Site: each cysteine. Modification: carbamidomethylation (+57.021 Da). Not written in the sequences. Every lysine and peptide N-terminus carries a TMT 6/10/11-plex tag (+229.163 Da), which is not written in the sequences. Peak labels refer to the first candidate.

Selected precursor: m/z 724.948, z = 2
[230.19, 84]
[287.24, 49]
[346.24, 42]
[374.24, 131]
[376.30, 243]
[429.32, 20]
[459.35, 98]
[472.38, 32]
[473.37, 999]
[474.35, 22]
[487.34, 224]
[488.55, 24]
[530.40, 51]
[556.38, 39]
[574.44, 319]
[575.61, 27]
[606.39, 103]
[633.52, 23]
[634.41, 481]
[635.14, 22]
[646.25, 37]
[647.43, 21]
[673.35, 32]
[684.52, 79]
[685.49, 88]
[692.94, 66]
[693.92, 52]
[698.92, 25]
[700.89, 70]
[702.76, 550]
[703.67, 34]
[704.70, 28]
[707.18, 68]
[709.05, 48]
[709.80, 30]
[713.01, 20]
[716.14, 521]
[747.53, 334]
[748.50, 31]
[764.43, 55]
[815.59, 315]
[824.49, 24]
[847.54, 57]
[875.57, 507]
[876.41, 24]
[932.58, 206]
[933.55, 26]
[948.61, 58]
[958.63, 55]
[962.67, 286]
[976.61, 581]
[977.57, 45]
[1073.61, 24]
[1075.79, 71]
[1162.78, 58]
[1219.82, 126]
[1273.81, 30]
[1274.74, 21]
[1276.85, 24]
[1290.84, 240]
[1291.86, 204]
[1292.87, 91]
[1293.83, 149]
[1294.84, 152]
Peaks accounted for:
376.30: y1 +K
473.37: y2 +P
574.44: y3 +T
815.59: y5 +LQ
962.67: y6 +F
1075.79: y7 +L
1162.78: y8 +S
287.24: b1 +G
374.24: b2 +S
487.34: b3 +L
634.41: b4 +F
747.53: b5 +L
875.57: b6 +Q
976.61: b7 +T
1073.61: b8 +P
556.38: y3-H2O
684.52: y4-H2O
685.49: y4-NH3
958.63: b7-H2O
346.24: a2
459.35: a3
606.39: a4
847.54: a6
948.61: a7
716.14: precursor-H2O++
474.35: y2 13C
575.61: y3 13C
748.50: b5 13C
876.41: b6 13C
977.57: b7 13C
Sequences that fit: {"GSLFLQTPK": "99%"}
Modifications: only the fixed ones
Explained intensity: 69%
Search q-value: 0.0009
Measured neutral mass: 1447.881 Da
Cleavage: one end was not made by the enzyme
Order not fixed by the main ion series: none

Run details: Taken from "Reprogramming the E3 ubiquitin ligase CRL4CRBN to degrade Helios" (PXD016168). Source species: Homo sapiens. Sample conditions: run type: fraction series; strain: Jurkat; material: cells; health: T-cell acute lymphoblastic leukemia cell line; time: 4 hours; tmt channels: vehicle (DMSO) x3, ALV1 1 µM, ALV2 1 µM; fraction: 21. Protein cleavage by trypsin. MS instrument: Orbitrap Fusion Lumos | fragmentation: CID. Fragment tolerance: 0.5 m/z.